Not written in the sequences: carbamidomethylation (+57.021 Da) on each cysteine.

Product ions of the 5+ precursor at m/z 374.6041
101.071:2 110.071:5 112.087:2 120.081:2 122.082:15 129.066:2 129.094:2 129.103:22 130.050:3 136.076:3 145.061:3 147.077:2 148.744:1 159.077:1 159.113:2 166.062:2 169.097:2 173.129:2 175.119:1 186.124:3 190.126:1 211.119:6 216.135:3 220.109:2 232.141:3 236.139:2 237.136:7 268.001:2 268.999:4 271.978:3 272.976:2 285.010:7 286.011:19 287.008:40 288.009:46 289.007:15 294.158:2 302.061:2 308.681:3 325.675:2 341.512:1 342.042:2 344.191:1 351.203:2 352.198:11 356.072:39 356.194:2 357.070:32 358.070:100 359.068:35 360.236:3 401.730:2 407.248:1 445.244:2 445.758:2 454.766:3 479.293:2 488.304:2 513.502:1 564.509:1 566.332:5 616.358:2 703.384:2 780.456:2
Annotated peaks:
* 175.119 = y1 +R
* 232.141 = y2 +G
* 360.236 = y3 +K
* 616.358 = y6 +GAQ
* 308.681 = y6++
* 703.384 = y7 +S
* 352.198 = y7++
* 401.730 = y8++ +V
* 445.244 = y9++ +S
* 237.136 = b2 +VH
* 294.158 = b3 +G
* 407.248 = b4 +L
* 236.139 = y4-NH3++
* 101.071 = imm. Q
* 110.071 = imm. H
* 112.087 = imm. R-NH3
Putative peptide: VHGLSKEQTSVSGAQKGR (high, 90%)
Precursor mass error: -1.2 ppm
Matched intensity: 10%
Protein: Semenogelin-1 (SEMG1, P04279)
Location: 168-185
Precursor neutral mass: 1867.984 Da

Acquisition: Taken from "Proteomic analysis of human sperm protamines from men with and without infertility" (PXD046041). The sample was prepared from Homo sapiens. The study assesses protamine isoforms and post-translational modifications in human sperm to find how they differ in infertile men with reduced sperm motility or low sperm count. Sperm from fertile normozoospermic men, infertile asthenozoospermic men and infertile oligoasthenoteratozoospermic men were analysed by top-down and bottom-up LC-MS. These bottom-up runs digest gel-isolated protamine bands with trypsin, chymotrypsin or elastase. Conditions of this sample: material: sperm; extract: acid-extracted protamines, gel bands of protamine 1 and 2. Enzymatic digestion was performed using chymotrypsin. The data come from Orbitrap Fusion Lumos.